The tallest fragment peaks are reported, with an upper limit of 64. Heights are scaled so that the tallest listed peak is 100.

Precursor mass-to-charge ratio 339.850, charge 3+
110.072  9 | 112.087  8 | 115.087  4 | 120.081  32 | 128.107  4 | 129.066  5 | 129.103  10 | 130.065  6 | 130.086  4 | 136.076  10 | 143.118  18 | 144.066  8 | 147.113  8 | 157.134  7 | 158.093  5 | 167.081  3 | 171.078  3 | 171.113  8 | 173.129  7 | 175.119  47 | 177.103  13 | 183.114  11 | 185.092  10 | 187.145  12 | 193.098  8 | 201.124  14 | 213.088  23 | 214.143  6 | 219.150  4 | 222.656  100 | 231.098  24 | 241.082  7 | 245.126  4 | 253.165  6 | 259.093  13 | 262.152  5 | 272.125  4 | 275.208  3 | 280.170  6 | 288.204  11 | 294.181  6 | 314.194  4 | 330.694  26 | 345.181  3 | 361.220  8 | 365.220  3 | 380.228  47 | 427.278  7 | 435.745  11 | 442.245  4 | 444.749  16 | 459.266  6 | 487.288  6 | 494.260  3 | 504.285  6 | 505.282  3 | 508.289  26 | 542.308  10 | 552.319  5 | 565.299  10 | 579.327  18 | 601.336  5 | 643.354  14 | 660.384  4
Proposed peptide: EEVRSELR
Confidence: leaning
Next best: EERVSELR, doubtful
The order of two neighbouring residues is in doubt.
Peak annotations for the leading candidate:
* 175.119 = y1
* 380.228 = y6++
* 330.694 = y5++
* 231.098 = a2
* 444.749 = y7++
* 643.354 = y5-NH3
* 259.093 = b2
* 435.745 = y7-H2O++
* 288.204 = y2
* 112.087 = Imm-R-NH3
* 241.082 = b2-H2O
* 158.093 = y1-NH3
* 660.384 = y5

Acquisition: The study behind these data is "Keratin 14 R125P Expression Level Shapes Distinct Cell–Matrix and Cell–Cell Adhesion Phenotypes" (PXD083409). Sample: Homo sapiens. Recorded for this sample: material: integrin adhesion complexes from keratinocytes; time: 72 h culture; extract: DTBP-crosslinked integrin adhesion complex isolation, in-gel trypsin digestion. The enzyme used for digestion was trypsin. Measurements were performed with Q Exactive HF as the instrument.